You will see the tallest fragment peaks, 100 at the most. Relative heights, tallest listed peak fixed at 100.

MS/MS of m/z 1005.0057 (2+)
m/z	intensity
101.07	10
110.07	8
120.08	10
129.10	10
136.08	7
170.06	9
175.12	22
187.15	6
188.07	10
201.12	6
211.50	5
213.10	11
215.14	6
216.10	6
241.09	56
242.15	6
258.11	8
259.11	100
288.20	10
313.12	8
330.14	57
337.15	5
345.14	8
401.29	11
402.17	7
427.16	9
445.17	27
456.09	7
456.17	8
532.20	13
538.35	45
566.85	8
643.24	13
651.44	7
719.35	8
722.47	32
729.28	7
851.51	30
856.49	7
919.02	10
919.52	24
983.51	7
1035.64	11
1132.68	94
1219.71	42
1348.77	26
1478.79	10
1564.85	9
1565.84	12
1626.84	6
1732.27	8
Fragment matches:
mz,ion
110.07,H immonium
170.06,b2-H2O
175.12,y1
188.07,b2
241.09,b3-H2O
258.11,int AAD
259.11,b3
288.20,y2
330.14,b4
345.14,int SAAD
401.29,y3
427.16,b5-H2O
445.17,b5
532.20,b6
538.35,y4
566.85,y10^2
643.24,b7-H2O
651.44,y5
722.47,y6
851.51,y7
1035.64,y9
1132.68,y10
1219.71,y11
1348.77,y12
1564.85,y14
Shortlist:
- (carb)-GSAADSEESPAIEAIHLLR: 90%
Elemental formula: C84H137N25O32
Monoisotopic mass: 2007.9861 Da
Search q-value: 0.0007
Protein: Delta-aminolevulinic acid dehydratase (ALAD, P13716)
Location: 91-109
Residues whose order the peaks leave open: G1-S2, A11-I12

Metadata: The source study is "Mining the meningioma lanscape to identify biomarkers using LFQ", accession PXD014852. Species: Homo sapiens. The proteins underwent trypsin digestion. MS/MS on Q Exactive, fragmentation by HCD.